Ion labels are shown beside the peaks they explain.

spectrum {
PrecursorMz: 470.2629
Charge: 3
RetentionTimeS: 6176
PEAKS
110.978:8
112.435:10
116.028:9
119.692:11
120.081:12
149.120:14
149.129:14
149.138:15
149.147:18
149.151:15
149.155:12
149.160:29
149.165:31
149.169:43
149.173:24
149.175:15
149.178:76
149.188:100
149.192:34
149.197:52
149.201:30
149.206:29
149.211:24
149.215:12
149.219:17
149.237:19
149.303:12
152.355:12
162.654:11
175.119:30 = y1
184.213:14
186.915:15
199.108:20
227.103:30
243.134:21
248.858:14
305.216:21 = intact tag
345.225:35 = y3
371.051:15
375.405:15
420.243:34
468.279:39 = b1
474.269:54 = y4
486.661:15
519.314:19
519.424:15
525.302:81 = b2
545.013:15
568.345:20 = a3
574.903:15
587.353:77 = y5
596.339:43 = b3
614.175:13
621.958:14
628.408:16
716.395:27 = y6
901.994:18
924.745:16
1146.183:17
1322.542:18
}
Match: (tmtpro)-YGAPELEVAR [99%]
Modified residues: a TMTpro tag on the N-terminus | Share of listed intensity explained: 28% | Bonds covered: 8 of 9 | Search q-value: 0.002 | Taxon: Mus musculus | Order not shown by the fragments: V8-A9

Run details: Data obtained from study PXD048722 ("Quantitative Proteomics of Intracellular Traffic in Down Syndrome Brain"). Derived from Mus musculus. Experimental condition: strain: Ts65Dn x B6C3F1 offspring; material: cerebral cortex synaptic fraction; extract: Triton-insoluble synaptic fraction. Proteins were proteolysed with trypsin. Data were collected on Orbitrap Fusion.